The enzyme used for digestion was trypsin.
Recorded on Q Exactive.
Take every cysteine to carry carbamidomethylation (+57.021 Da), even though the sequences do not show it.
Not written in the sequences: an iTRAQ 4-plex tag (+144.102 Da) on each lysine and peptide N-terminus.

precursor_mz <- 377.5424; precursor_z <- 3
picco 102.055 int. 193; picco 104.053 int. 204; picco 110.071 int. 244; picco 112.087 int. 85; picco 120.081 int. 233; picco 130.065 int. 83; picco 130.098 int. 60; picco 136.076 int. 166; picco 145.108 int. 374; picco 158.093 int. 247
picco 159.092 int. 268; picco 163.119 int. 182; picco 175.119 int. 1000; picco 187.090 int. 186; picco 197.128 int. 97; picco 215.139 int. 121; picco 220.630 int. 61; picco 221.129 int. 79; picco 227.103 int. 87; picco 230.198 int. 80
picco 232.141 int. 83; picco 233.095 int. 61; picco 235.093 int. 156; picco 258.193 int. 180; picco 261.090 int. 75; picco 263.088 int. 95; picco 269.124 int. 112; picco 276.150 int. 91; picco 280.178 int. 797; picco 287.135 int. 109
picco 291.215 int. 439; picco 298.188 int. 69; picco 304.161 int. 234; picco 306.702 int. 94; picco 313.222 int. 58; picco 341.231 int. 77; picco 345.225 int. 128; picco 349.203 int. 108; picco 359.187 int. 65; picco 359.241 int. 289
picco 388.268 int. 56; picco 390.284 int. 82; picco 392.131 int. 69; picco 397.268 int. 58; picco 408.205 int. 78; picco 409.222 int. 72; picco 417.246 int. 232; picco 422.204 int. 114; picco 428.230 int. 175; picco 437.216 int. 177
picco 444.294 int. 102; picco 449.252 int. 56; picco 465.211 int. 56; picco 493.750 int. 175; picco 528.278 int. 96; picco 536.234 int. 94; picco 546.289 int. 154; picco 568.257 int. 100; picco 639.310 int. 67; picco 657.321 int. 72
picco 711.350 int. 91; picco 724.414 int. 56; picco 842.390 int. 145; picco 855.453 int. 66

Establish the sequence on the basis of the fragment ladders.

The precursor has m/z 377.5424 and charge 3+, which gives a neutral mass of 1129.605 Da.

y series from the C-terminal end, starting value H2O + H+ (19.018):
y1 175.119: +156.101 = R
y2 304.161: +129.042 = E
y3 417.246: +113.085 = L/I
y4 546.289: +129.043 = E
Last y ion to whole peptide (MH+): 584.32 = a stretch of undetermined residues

b ladder from the N-terminus, baseline proton = 1.007:
b1 258.193: +257.186 = L/I with the terminal +144.10
b2 359.241: +101.048 = T

From b 359.241, y 546.289 and the neutral mass: 226.09 = a gap that fits E + P (order open)

Result: LT{226.09}ELER, incomplete where a mass is shown. L = Leu or Ile.

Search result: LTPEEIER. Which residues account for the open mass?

226.09: PE, 226.095 by calculation
Total: 1129.610 Da calculated, 1129.605 Da from the precursor.

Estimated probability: 99%
Assignments:
| m/z | ion |
|---|---|
| 175.119 | y1 +R |
| 304.161 | y2 +E |
| 417.246 | y3 +I |
| 546.289 | y4 +E |
| 437.216 | y7(2+) +TPE |
| 258.193 | b1 +L |
| 359.241 | b2 +T |
| 158.093 | y1-17 |
| 287.135 | y2-17 |
| 528.278 | y4-18 |
| 657.321 | y5-18 |
| 341.231 | b2-18 |
| 230.198 | a1 |
| 102.055 | imm(E) |
| 112.087 | imm(R-17) |
| 145.108 | cleaved tag |